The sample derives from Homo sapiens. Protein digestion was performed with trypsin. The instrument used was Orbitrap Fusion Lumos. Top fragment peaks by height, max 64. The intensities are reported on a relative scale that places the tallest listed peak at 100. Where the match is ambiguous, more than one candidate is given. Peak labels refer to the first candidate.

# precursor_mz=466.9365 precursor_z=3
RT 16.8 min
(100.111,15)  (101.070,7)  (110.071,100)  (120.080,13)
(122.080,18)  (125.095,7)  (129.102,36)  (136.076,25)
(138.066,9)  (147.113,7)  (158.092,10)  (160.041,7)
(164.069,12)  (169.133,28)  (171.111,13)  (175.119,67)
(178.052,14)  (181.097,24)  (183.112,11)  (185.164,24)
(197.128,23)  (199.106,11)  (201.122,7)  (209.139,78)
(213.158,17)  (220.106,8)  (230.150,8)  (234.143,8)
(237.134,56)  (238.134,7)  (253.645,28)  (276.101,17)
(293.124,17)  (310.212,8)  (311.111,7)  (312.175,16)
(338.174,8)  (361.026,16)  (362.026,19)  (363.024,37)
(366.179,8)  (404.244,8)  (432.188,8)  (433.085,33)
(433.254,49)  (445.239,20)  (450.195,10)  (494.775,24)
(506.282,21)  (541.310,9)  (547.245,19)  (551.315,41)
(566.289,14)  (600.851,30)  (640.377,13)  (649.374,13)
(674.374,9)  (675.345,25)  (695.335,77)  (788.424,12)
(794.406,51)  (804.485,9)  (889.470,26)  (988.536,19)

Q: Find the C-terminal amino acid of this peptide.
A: Arginine (R)

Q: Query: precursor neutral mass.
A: Applying (m/z − 1.00728) × 3 yields 1397.788 Da.

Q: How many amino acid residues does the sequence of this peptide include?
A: 12 residues in total.

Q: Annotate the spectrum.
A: y1 = 175.12, y4 = 547.25, y5 = 675.35, y5++ = 338.17, y6 = 788.42, y7 = 889.47, y7++ = 445.24, y8 = 988.54, y8++ = 494.78, y9++ = 551.32, y10++ = 600.85, y11++ = 649.37, y11+++ = 433.25, b2 = 199.11, y1-NH3 = 158.09, y11-H2O++ = 640.38, b2-H2O = 181.10, a2 = 171.11, internal PVI = 310.21

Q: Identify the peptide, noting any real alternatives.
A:
1. TPVIVTLKENER	99%